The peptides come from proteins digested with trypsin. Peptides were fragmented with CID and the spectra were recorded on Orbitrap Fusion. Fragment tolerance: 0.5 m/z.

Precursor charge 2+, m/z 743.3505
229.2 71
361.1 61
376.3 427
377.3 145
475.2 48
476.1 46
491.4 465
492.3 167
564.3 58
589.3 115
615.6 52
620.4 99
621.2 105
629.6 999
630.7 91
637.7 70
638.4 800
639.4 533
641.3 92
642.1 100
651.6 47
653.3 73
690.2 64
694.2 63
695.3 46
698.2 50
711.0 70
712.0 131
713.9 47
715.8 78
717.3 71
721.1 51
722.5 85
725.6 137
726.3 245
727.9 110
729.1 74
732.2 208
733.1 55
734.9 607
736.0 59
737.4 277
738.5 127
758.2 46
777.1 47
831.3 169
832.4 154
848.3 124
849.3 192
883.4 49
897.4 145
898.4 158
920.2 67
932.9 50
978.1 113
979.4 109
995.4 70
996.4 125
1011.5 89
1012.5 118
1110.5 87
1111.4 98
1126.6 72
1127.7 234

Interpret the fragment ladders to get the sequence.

Precursor (2+) at m/z 743.3505: neutral mass 1484.686 Da.

y series | from C-terminus | start H2O + H+ (19.018):
y1 376.3: +357.3 = K(+229.16)
y2 491.4: +115.1 = D
y3 638.4: +147.0 = F
y4 737.4: +99.0 = V
y5 897.4: +160.0 = C(+57.02)
y6 1011.5: +114.1 = N
y7 1126.6: +115.1 = D
From the last y ion to the intact peptide (MH+): 359.1 = an unresolved gap

b series | from N-terminus | start H+ (1.007):
b2 229.2: +228.2 = a mass that would fit D + L/I, or E + V, or M + P, or N + N
b4 475.2: +246.0 = a mass that would fit D + M, or F + V, or M(+15.99) + V
b5 589.3: +114.1 = N
b7 848.3: +259.0 = a mass that would fit C(+57.02) + V, or M + Q
b8 995.4: +147.1 = F
b9 1110.5: +115.1 = D
From the last b ion to the whole peptide (MH+ - H2O): 357.2 = K(+229.16)

The complement of y 1126.6 lies 130.9 from b 229.2: M

From these steps alone: <228.2>MDNC(+57.02)VFDK(+229.16).

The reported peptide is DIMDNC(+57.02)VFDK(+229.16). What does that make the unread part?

The gap of 228.2 is DI, calculated 228.111.
Calculated mass 1484.684 Da; observed 1484.686 Da.

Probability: 0.99
Peak labels: 629.6 -> y8++ | 638.4 -> y3 | 491.4 -> y2 | 376.3 -> y1 | 737.4 -> y4 | 732.2 -> b6-NH3 | 831.3 -> b7-NH3 | 492.3 -> y2 isotope | 377.3 -> y1 isotope | 897.4 -> y5 | 738.5 -> y4 isotope | 848.3 -> b7 | 589.3 -> b5 | 620.4 -> y3-H2O or y8-H2O++ | 1011.5 -> y6 | 1110.5 -> b9 | 1126.6 -> y7 | 229.2 -> b2 | 995.4 -> b8 | 733.1 -> b6-NH3 isotope | 475.2 -> b4